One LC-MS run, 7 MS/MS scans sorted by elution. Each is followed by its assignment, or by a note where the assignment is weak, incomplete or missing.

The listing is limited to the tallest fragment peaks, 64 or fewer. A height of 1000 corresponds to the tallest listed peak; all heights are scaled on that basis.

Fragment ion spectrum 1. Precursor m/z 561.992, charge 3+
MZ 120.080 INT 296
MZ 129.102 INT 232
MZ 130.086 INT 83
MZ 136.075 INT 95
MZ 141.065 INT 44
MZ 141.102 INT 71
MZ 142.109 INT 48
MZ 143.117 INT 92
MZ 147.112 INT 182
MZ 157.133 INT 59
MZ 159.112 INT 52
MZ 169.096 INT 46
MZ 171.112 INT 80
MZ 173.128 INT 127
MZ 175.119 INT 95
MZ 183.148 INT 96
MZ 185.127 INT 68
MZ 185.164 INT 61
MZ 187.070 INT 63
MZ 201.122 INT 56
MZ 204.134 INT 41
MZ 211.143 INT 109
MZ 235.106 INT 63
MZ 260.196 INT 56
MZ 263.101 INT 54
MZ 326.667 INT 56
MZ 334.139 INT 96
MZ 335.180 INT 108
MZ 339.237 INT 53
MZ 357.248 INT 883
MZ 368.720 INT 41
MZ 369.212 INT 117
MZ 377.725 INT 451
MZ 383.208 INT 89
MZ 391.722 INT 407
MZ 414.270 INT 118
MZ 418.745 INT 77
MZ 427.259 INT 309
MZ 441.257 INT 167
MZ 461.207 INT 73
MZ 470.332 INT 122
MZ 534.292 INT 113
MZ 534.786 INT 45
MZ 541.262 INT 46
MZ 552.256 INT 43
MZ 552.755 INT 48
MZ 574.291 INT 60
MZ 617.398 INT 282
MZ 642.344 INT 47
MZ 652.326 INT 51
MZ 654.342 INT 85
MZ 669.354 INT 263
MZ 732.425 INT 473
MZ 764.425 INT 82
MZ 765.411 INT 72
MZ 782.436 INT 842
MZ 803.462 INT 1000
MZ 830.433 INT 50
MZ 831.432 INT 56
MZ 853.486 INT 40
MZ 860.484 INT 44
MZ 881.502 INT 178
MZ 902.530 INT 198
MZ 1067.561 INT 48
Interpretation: (+57.02)-KPKEELVADFLPLK
Confidence in the match: toss-up
Not ruled out: KPK(+57.02)EELVADFLPLK (long shot); K(+57.02)PKEELVADFLPLK (long shot)
Assigned peaks for the first candidate:
y(1) 147.112
y(2) 260.196
y(3) 357.248
y(4) 470.332
y(5) 617.398
y(6) 732.425
y(7) 803.462
y(8) 902.530
b(5) 669.354
b(5)++ 335.180
b(6) 782.436
b(6)++ 391.722
b(7) 881.502
b(7)++ 441.257
b(9) 1067.561
b(9)++ 534.292
y(1)-H2O 129.102
y(1)-NH3 130.086
y(3)-H2O 339.237
b(5)-NH3 652.326
b(5)-NH3++ 326.667
b(6)-H2O 764.425
b(6)-NH3 765.411
b(6)-NH3++ 383.208
internal-VA-CO 143.117
internal-VA 171.112
internal-LP-CO 183.148
internal-AD 187.070
internal-LP 211.143
internal-DF-CO 235.106
internal-DF 263.101
internal-ADF 334.139
imm(F) 120.080

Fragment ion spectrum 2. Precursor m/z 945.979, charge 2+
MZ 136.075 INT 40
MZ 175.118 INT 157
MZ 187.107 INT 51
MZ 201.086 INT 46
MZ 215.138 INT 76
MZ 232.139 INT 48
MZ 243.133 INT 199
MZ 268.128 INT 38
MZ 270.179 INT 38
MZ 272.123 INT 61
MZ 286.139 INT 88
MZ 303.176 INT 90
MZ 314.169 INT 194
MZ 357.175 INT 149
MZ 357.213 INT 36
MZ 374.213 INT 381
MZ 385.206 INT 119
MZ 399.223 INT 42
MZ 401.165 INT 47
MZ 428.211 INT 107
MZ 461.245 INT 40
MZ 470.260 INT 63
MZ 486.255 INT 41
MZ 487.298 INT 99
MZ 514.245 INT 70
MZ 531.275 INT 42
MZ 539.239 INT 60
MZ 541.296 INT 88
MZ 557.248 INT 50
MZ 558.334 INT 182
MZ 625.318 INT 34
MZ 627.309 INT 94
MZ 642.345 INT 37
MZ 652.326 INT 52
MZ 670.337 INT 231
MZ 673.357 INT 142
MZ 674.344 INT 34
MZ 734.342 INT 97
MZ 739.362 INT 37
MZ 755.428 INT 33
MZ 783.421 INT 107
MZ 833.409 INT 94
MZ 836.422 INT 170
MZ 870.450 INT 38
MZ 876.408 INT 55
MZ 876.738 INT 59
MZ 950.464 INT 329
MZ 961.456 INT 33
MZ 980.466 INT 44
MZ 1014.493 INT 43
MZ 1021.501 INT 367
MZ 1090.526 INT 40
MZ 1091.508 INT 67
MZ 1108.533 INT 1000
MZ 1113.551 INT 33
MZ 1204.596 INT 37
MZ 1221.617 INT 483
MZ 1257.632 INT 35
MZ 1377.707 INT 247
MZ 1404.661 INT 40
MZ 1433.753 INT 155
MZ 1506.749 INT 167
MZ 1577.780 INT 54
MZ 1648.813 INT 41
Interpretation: LEAAEK(+27.99)LSANYDAIAQR
Confidence in the match: very likely
Modifications: formylation on K6 | Theoretical neutral mass: 1889.9483 Da | Explained intensity: 83%
Assigned peaks:
y(1) 175.118
y(2) 303.176
y(3) 374.213
y(4) 487.298
y(5) 558.334
y(6) 673.357
y(7) 836.422
y(8) 950.464
y(9) 1021.501
y(10) 1108.533
y(11) 1221.617
y(12) 1377.707
y(13) 1506.749
y(14) 1577.780
y(15) 1648.813
b(2) 243.133
b(3) 314.169
b(4) 385.206
b(5) 514.245
b(6) 670.337
b(7) 783.421
b(8) 870.450
b(13) 1404.661
y(10)-H2O 1090.526
y(10)-NH3 1091.508
y(11)-NH3 1204.596
b(6)-H2O 652.326
a(2) 215.138
a(4) 357.213
a(5) 486.255
a(6) 642.345
a(7) 755.428
internal-EA 201.086
internal-EK(+27.99)-H2O 268.128
internal-K(+27.99)L 270.179
internal-EAA 272.123
internal-EK(+27.99) 286.139
internal-AEK(+27.99) 357.175
internal-EK(+27.99)L 399.223
internal-EAAE 401.165
internal-AAEK(+27.99) 428.211
internal-AEK(+27.99)L 470.260
imm(Y) 136.075

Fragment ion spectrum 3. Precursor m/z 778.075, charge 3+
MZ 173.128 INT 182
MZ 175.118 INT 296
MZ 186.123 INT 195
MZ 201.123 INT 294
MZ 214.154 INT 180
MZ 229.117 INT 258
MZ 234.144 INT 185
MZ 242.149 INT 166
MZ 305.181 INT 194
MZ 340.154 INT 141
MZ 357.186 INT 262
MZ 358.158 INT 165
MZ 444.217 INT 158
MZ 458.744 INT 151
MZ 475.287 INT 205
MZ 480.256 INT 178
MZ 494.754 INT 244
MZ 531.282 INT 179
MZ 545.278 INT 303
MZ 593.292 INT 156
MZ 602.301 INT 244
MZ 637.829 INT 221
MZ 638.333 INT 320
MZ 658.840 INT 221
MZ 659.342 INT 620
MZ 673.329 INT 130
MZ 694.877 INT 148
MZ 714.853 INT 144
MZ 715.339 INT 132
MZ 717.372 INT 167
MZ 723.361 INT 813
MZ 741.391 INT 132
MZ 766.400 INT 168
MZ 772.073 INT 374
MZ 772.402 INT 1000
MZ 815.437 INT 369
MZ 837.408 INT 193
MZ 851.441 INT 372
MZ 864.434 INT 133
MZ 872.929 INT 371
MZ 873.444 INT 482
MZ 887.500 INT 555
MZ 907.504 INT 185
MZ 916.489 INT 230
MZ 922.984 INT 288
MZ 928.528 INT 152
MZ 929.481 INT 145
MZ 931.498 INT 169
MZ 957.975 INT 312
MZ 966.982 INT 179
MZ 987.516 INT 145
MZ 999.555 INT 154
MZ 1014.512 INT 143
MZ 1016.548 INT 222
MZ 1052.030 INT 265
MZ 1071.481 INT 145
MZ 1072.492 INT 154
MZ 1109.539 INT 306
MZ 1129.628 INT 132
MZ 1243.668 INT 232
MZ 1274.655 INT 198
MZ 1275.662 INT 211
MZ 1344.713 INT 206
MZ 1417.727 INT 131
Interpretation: not identified

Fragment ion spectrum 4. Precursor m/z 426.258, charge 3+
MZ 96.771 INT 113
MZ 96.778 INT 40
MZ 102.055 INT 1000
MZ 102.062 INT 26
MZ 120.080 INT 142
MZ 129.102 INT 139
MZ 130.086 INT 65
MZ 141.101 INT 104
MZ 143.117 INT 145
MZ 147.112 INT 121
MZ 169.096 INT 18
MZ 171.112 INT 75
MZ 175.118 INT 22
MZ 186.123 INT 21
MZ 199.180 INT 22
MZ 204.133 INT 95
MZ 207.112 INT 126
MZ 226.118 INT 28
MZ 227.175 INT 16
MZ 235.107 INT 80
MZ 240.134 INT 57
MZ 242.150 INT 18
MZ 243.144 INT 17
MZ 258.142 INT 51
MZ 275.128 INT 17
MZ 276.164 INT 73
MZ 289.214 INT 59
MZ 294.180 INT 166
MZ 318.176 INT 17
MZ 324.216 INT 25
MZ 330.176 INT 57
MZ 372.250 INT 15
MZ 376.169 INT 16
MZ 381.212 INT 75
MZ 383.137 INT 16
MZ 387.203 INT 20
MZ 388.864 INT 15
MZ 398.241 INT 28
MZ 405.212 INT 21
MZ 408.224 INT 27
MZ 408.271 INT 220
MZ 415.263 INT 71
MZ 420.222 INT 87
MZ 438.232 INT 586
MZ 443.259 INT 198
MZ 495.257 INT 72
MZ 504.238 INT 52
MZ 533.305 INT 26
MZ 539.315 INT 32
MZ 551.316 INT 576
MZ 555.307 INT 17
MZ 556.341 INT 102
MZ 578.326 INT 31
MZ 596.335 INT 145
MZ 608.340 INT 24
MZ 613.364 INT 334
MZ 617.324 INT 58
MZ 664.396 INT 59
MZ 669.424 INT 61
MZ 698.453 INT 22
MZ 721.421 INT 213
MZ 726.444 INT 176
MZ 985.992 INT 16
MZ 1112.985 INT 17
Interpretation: (+57.02)-KGSLLGIIGSFK
Confidence in the match: toss-up
Not ruled out: K(+57.02)GSLLGIIGSFK (long shot)
Assigned peaks for the first candidate:
y(1) 147.112
y(2) 294.180
y(3) 381.212
y(4) 438.232
y(5) 551.316
y(5)++ 276.164
y(6) 664.396
y(7) 721.421
b(1) 186.123
b(2) 243.144
b(3) 330.176
b(4) 443.259
b(5) 556.341
b(6) 613.364
b(7) 726.444
y(1)-H2O 129.102
y(1)-NH3 130.086
y(4)-H2O 420.222
y(5)-H2O 533.305
b(2)-NH3 226.118
b(5)-NH3 539.315
b(6)-NH3 596.335
a(4) 415.263
a(7) 698.453
internal-LG-CO 143.117
internal-LG 171.112
internal-LL-CO 199.180
internal-SF-CO 207.112
internal-LL 227.175
internal-SF 235.107
internal-GSL-H2O 240.134
internal-GSL 258.142
internal-IGSF 405.212
imm(F) 120.080

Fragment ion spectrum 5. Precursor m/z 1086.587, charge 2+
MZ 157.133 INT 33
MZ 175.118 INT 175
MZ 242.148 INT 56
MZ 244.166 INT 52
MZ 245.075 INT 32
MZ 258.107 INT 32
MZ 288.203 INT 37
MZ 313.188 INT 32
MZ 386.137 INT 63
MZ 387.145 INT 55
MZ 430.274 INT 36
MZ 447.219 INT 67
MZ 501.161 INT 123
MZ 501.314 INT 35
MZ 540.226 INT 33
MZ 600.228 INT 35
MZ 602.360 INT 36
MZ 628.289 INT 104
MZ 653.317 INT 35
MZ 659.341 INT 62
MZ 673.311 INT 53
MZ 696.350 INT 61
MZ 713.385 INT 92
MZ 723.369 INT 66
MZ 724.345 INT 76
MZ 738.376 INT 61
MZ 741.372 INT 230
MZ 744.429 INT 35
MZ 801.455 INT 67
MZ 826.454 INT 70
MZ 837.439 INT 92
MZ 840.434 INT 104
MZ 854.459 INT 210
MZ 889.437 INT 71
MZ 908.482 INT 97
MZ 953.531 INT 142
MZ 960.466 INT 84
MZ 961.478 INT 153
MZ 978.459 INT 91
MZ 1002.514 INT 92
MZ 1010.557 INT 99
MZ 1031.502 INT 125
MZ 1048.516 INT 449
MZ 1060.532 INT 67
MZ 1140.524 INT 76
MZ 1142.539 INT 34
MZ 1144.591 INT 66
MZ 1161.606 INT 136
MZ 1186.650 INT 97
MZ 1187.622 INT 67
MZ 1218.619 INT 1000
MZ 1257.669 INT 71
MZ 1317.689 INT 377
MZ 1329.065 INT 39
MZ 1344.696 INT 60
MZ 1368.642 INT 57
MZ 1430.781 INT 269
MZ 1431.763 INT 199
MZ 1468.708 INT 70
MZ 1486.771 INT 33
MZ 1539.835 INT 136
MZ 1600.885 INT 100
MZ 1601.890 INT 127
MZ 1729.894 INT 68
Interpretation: LAKEEGLLVGISC(+57.02)GAAATAAIR as its M+1 isotope
Confidence in the match: very likely
Modifications: carbamidomethylation on C13 | Theoretical neutral mass: 2170.1780 Da | Explained intensity: 49%
Assigned peaks:
y(1) 175.118
y(2) 288.203
y(4) 430.274
y(6) 602.360
y(8) 744.429
y(9) 801.455
y(10) 961.478
y(11) 1048.516
y(12) 1161.606
y(13) 1218.619
y(14) 1317.689
y(14)++ 659.341
y(15) 1430.781
y(17) 1600.885
y(18) 1729.894
y(11)-NH3 1031.502
y(12)-NH3 1144.591
a(2) 157.133
y(17) isotope 1601.890

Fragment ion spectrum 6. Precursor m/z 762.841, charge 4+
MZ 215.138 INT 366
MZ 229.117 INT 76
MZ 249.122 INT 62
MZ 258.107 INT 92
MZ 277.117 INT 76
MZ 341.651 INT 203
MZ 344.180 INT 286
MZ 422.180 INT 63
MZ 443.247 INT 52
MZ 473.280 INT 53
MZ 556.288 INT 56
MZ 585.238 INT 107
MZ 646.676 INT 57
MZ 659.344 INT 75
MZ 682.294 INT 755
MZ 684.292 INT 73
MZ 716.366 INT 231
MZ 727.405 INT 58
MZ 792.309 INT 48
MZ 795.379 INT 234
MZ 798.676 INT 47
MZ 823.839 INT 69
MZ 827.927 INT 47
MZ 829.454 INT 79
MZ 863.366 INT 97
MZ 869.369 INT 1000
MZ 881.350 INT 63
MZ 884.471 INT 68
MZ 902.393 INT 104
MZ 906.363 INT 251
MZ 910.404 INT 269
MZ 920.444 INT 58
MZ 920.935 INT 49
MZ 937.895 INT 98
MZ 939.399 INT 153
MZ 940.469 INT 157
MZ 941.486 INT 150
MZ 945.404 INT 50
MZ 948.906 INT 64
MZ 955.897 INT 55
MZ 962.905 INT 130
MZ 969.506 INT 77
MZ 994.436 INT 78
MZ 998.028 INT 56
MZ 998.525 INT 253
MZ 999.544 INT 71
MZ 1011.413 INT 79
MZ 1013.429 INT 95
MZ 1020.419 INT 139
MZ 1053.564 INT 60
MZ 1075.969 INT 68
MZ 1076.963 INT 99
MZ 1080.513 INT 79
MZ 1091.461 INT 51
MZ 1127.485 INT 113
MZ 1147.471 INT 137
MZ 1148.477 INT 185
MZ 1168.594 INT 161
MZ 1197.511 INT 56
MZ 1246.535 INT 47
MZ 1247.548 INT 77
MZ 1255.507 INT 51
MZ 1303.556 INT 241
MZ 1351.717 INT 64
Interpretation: TIEVPDDQYILDAAEEQGIDLPYSC(+57.02)R with a calcium ion in place of two protons (+37.947 Da) (unlocalised)
Confidence in the match: very likely
Assigned peaks:
y(3) 422.180
y(4) 585.238
y(5) 682.294
y(5)++ 341.651
y(6) 795.379
y(7) 910.404
y(9) 1080.513
y(14)++ 823.839
y(15)++ 881.350
y(16)++ 937.895
y(17)++ 994.436
y(18)++ 1075.969
y(20)++ 1197.511
y(22)++ 1303.556
b(2) 215.138
b(3) 344.180
b(4) 443.247
internal-DAA 258.107

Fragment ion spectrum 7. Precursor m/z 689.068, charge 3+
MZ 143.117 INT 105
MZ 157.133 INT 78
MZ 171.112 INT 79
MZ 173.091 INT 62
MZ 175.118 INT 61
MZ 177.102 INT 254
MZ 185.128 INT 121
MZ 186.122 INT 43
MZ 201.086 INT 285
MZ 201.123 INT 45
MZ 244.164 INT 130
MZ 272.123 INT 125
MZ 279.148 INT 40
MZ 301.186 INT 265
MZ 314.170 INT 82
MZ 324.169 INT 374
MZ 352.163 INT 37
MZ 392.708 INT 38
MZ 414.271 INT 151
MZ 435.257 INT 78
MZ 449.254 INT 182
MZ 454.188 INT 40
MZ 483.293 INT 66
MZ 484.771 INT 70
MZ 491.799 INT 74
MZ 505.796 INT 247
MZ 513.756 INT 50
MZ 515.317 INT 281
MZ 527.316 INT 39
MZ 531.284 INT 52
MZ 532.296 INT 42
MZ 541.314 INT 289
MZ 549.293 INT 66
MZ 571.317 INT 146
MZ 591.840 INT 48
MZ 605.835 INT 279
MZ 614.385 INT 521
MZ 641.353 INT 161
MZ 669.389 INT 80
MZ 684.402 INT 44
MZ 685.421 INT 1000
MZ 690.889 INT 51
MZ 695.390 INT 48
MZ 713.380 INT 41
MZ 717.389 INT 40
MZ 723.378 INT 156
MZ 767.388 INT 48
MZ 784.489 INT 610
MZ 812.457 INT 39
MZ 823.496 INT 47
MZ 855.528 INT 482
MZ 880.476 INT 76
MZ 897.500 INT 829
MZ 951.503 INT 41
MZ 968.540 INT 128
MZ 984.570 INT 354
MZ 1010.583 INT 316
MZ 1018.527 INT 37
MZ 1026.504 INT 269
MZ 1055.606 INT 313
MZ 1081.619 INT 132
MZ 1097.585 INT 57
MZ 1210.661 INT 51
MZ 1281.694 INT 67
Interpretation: not identified

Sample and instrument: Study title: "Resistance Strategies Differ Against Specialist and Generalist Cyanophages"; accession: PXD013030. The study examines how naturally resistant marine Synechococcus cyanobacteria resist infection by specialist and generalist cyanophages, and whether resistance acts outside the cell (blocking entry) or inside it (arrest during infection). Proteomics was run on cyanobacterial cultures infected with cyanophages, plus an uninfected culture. Experimental condition: organism: Synechococcus; treatment: cyanophage infection. The digest was prepared with trypsin. Instrument: Q Exactive, HCD.